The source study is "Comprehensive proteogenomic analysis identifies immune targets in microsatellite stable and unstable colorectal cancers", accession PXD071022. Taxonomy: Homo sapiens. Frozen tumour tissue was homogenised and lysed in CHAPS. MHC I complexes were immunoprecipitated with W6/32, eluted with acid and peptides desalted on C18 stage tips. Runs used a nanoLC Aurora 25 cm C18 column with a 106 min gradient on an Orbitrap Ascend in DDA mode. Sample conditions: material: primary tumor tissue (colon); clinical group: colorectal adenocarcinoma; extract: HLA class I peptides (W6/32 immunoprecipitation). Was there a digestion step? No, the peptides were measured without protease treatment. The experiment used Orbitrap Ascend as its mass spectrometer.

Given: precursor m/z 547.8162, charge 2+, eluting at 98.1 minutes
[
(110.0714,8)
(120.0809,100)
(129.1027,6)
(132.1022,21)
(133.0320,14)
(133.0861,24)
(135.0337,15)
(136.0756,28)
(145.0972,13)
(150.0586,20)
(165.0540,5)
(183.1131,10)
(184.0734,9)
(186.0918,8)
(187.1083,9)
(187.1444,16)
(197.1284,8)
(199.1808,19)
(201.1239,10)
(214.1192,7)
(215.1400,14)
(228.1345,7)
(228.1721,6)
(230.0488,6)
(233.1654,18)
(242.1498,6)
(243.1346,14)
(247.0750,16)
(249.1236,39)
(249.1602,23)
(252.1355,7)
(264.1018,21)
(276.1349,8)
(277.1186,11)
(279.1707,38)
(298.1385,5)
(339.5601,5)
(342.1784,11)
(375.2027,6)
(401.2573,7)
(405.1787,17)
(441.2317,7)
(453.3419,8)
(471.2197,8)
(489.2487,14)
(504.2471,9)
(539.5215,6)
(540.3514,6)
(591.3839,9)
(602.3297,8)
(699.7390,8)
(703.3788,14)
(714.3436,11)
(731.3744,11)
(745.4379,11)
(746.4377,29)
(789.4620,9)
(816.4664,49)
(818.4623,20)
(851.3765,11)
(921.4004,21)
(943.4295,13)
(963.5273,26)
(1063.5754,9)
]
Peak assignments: 120.0809 = immonium F, 132.1022 = y1, 249.1236 = a2, 277.1186 = b2, 279.1707 = y2, 405.1787 = b3, 504.2471 = b4, 591.3839 = y5, 703.3788 = b6, 816.4664 = b7, 963.5273 = b8
Candidates, best first:
- FEQVKAIFL	0.99
PTMs: none; Calculated monoisotopic mass: 1093.6172 Da; Mass error: +0.6 ppm; Backbone bonds with an ion: 6 of 8; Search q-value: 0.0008; From protein: Long-chain-fatty-acid--CoA ligase 5 (ACSL5, Q9ULC5); Species: Homo sapiens